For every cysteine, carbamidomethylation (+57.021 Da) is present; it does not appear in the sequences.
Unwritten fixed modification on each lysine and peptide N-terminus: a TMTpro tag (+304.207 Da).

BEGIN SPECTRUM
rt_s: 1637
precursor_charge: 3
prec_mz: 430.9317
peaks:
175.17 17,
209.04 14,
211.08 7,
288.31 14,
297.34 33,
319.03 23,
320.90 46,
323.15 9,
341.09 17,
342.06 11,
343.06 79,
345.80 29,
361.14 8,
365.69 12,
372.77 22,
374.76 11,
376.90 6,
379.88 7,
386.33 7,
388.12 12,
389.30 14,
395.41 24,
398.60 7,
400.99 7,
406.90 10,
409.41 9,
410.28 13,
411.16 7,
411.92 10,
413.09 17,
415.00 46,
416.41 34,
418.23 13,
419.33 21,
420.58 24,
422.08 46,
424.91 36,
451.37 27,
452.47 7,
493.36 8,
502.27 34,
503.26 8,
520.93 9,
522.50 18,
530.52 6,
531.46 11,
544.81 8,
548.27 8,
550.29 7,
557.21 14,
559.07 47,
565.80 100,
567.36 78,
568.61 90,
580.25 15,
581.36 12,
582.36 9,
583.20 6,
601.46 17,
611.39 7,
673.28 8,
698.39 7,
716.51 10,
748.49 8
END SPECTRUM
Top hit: NRDVITLR - 0.99
Chemical formula: C49[13C]7H100N16[15N]2O16 | Share of listed intensity explained: 21% | Bonds covered: 7 of 7 | Source protein: START domain-containing protein 10 (Stard10, Q9JMD3) | Organism: Mus musculus | Neutral mass: 1289.773 Da
Peak labels:
559.07,b(7)²⁺
424.91,precursor-H2O³⁺
502.27,y(4) or b(6)²⁺
345.80,b(3)²⁺
395.41,b(4)²⁺
419.33,b(1)
601.46,y(5)
175.17,y(1)
288.31,y(2)
389.30,y(3)
716.51,y(6)
493.36,b(6)-H2O²⁺
386.33,b(4)-H2O²⁺

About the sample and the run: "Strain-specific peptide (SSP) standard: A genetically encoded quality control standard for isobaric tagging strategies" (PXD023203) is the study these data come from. Source organism: Mus musculus. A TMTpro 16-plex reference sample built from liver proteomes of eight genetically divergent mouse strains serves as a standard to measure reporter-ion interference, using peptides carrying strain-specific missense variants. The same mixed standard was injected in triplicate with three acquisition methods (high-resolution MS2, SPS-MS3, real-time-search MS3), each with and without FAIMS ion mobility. Conditions of this sample: material: liver; mixed channels: liver from 8 mouse strains (129S1/SvImJ, A/J, C57BL/6J, CAST/EiJ, NOD/ShiLtJ, NZO/HlLtJ, PWK/PhJ, WSB/EiJ). Proteins were proteolysed with trypsin. Run on Orbitrap Eclipse, fragmented with CID. Fragment tolerance: 0.5 m/z.